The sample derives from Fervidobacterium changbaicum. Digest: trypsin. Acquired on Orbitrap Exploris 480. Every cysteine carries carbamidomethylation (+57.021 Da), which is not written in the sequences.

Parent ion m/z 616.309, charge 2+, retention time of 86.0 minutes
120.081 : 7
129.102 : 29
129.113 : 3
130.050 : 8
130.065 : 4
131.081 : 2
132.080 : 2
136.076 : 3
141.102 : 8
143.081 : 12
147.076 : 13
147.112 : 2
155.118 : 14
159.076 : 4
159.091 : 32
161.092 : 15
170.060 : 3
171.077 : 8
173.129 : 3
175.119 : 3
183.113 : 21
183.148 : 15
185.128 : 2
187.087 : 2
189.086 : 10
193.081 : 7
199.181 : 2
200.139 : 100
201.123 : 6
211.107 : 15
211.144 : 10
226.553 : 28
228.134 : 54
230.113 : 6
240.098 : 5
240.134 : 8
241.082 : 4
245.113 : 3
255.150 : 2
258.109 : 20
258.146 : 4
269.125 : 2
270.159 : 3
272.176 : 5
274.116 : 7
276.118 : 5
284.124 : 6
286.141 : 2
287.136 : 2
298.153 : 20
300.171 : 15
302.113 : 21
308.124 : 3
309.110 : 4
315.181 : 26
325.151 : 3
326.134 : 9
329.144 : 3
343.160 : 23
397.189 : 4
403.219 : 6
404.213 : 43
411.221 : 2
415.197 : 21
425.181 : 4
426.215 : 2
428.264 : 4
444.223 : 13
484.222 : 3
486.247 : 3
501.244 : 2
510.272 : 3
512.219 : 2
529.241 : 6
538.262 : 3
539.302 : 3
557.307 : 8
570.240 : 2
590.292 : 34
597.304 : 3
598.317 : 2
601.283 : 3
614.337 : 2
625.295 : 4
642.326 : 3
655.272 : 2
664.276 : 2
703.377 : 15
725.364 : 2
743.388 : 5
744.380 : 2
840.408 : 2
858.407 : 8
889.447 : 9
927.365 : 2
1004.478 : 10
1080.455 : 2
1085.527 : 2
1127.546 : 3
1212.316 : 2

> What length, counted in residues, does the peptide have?
It contains 9 residues.

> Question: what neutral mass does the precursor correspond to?
1230.603 Da, which is the difference m/z − 1.00728 multiplied by 2.

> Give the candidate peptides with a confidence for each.
NLDWLWKEQ (near certain)

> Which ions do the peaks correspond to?
147.08 → y1
276.12 → y2
404.21 → y3
590.29 → y4
703.38 → y5
889.45 → y6
1004.48 → y7
228.13 → b2
343.16 → b3
529.24 → b4
642.33 → b5
130.05 → y1-NH3
258.11 → y2-H2O
287.14 → y4-NH3(2+)
211.11 → b2-NH3
325.15 → b3-H2O
326.13 → b3-NH3
625.30 → b5-NH3
200.14 → a2
501.24 → a4
240.13 → KE-H2O internal
258.15 → KE internal
272.18 → WL-CO internal
274.12 → DW-CO internal
300.17 → WL internal
302.11 → DW internal
315.18 → WK internal
415.20 → LDW internal
426.22 → WKE-H2O internal
428.26 → LWK internal
444.22 → WKE internal
486.25 → WLW internal
557.31 → LWKE internal
159.09 → immonium W

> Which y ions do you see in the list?
y1, y2, y3, y4, y5, y6 and y7.